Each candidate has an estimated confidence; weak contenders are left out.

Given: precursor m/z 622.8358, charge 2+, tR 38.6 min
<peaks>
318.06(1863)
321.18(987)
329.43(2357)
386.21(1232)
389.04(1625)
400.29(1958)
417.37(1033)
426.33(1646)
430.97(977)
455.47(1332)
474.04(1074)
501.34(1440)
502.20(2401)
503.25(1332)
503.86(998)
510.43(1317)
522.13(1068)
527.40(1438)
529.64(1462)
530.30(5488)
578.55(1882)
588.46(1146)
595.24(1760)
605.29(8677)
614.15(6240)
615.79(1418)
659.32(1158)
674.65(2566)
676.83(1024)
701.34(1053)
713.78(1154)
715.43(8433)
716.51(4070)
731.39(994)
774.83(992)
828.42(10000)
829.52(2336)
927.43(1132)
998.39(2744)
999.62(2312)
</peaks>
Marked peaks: nothing assigned
Interpretation: no reliable match
Measured neutral mass: 1243.657 Da

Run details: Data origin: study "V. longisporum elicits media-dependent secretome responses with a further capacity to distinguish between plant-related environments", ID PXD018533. Derived from Verticillium longisporum. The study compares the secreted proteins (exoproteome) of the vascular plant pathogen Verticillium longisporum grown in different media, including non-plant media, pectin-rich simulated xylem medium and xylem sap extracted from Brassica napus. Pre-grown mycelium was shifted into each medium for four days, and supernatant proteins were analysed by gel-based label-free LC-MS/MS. Conditions of this sample: strain: Vl43; material: culture supernatant (exoproteome); medium: simulated xylem medium; time: 4 days in test medium after 4 days pre-culture. Protein digestion was performed with trypsin. Acquisition: CID on LTQ Orbitrap Velos. Fragment m/z values are accurate only to about 0.5.